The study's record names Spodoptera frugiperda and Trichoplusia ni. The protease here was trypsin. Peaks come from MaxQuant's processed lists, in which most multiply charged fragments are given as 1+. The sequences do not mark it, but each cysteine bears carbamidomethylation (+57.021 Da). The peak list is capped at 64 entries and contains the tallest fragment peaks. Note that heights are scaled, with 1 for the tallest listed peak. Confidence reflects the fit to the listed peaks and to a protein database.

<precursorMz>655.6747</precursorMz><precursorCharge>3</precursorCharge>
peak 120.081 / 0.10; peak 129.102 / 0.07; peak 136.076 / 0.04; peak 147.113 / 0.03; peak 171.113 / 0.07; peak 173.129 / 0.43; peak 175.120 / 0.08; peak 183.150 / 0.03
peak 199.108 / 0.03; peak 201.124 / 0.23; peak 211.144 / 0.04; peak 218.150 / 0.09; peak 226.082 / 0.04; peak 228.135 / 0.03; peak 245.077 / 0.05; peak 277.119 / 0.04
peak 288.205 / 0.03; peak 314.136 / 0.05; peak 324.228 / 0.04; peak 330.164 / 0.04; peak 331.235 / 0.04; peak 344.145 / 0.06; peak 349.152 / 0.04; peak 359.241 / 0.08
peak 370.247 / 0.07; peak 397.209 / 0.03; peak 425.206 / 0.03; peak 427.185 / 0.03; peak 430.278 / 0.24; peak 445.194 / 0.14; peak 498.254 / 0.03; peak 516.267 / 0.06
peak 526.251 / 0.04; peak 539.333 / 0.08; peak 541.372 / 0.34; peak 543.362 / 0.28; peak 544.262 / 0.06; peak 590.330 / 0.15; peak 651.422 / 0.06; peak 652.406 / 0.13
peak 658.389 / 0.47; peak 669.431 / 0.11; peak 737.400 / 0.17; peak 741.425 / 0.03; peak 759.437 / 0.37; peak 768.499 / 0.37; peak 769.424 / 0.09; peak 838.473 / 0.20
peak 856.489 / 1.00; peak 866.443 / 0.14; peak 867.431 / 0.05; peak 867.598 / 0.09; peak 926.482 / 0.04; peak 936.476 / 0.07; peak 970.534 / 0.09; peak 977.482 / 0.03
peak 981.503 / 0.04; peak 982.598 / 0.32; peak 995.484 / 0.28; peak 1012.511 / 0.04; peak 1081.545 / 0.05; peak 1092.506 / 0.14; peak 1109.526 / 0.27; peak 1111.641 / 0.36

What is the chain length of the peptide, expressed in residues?
17 residues in total.

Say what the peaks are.
175.120 y1, 288.205 y2, 359.241 y3, 430.278 y4, 543.362 y5, 658.389 y6, 759.437 y7, 856.489 y8, 970.534 y9, 370.247 b3, 590.330 b5, 737.400 b6, 866.443 b7, 995.484 b8, 1109.526 b9, 741.425 y7-H2O, 838.473 y8-H2O, 977.482 b8-H2O, 1092.506 b9-NH3, 171.113 PT-CO internal, 199.108 PT internal, 277.119 FE internal, 314.136 PTD internal, 330.164 TDL internal, 349.152 QGY internal, 498.254 PTDLA internal, 120.081 imm. F, 136.076 imm. Y

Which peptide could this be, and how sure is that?
1) KLQGYFEENPTDLAALR, 99%

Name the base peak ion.
The signal at m/z 856.489 corresponds to y8, namely the last 8 residues (PTDLAALR), charge 1+.

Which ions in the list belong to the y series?
y1, y2, y3, y4, y5, y6, y7, y8 and y9.

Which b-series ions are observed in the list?
b3, b5, b6, b7, b8 and b9.